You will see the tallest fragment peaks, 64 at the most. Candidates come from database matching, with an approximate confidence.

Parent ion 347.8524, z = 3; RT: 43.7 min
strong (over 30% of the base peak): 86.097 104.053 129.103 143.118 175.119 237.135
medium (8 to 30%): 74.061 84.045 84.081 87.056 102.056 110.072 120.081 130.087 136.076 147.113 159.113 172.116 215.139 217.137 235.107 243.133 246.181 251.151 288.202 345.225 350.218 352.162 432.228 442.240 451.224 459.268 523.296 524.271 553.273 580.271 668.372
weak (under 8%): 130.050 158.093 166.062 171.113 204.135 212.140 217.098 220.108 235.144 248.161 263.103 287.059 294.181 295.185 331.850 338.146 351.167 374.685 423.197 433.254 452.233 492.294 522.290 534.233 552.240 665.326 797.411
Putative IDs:
  MIEAHVDVK (confidence 0.50)
Neutral mass: 1040.535 Da
Assigned peaks:
* 74.061 = y1++
* 84.045 = imm E-H2O
* 84.081 = imm K-NH3
* 86.097 = imm L/I
* 102.056 = imm E
* 104.053 = imm M
* 110.072 = imm H
* 129.103 = y1-H2O
* 130.087 = y1-NH3
* 147.113 = y1
* 217.137 = a2
* 246.181 = y2
* 338.146 = internal-EAH
* 352.162 = internal-HVD
* 423.197 = internal-AHVD
* 668.372 = y6
* 797.411 = y7

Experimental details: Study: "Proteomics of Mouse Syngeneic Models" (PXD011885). Organism of origin: Mus musculus. Digestion of the proteins employed trypsin. Instrument and fragmentation method: Q Exactive, HCD.